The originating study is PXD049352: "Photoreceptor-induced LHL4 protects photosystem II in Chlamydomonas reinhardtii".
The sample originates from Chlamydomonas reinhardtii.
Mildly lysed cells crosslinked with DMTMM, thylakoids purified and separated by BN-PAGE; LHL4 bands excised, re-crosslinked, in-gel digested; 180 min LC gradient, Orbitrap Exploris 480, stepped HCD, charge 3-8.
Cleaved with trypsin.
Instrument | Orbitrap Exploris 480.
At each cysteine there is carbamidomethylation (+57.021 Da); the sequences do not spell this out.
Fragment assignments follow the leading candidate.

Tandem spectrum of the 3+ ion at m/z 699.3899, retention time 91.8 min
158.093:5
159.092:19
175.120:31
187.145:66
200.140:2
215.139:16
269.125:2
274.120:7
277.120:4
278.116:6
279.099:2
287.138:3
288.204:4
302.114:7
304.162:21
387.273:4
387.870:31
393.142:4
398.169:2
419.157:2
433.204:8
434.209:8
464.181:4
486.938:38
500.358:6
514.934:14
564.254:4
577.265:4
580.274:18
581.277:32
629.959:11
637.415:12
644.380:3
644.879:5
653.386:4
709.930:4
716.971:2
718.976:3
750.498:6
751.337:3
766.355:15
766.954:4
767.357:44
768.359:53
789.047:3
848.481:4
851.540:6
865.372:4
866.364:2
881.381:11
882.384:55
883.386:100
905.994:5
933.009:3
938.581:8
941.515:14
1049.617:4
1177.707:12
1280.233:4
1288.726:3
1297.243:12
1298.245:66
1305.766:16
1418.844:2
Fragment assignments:
175.120  y1 +R
288.204  y2 +L
387.273  y3 +V
500.358  y4 +L
637.415  y5 +H
750.498  y6 +L
851.540  y7 +T
938.581  y8 +S
1049.617  y9 +E(-h2o)
1177.707  y10 +K
1305.766  y11 +Q
653.386  y11++
1418.844  y12 +I
709.930  y12++
766.954  y13++ +N
848.481  y14++ +Y
905.994  y15++ +D
941.515  y16++ +A
215.139  b2 +TL
158.093  y1-NH3
644.380  y11-H2O++
644.879  y11-NH3++
933.009  y16-NH3++
187.145  a2
393.142  int(DYN)
464.181  int(ADYN)
Proposed sequence: TLADYNIQKE(-h2o)STLHLVLR (confidence 0.85)
Modified residues: dehydration on E10 | Monoisotopic mass: 2095.1426 Da | Precursor error: +2.5 ppm | Share of listed intensity explained: 29% | Bond coverage: 16 of 17 | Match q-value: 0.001 | Measured neutral mass: 2095.148 Da